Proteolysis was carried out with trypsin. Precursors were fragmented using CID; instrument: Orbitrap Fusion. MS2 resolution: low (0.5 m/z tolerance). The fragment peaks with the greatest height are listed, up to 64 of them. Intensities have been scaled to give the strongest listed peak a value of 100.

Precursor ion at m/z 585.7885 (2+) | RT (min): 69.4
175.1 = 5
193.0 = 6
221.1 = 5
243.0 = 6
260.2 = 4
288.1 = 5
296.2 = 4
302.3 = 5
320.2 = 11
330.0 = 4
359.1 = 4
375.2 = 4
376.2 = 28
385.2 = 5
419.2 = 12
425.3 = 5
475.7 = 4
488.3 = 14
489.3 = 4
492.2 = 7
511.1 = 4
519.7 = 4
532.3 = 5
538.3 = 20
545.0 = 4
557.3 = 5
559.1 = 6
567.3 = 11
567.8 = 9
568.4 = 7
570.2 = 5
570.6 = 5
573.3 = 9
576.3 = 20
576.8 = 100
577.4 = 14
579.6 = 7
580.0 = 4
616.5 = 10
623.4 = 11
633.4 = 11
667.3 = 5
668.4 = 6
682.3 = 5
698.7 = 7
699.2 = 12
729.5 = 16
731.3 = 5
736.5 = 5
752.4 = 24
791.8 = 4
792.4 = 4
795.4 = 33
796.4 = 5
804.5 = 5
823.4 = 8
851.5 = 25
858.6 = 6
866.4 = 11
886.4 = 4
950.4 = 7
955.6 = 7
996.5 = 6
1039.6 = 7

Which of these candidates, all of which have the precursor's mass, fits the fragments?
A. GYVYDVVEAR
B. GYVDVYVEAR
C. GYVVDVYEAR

Selected: C, GYVVDVYEAR. Number of matched b and y ions: 11 for A, 11 for B and 14 for C.

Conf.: 0.99
Peak identities: 175.1 = y(1) | 193.0 = a(2) | 221.1 = b(2) | 320.2 = b(3) | 375.2 = y(3) | 419.2 = b(4) | 538.3 = y(4) | 557.3 = y(9)++ | 576.8 = p-H2O++ | 633.4 = b(6) | 752.4 = y(6) | 796.4 = b(7) | 851.5 = y(7) | 950.4 = y(8) | 996.5 = b(9)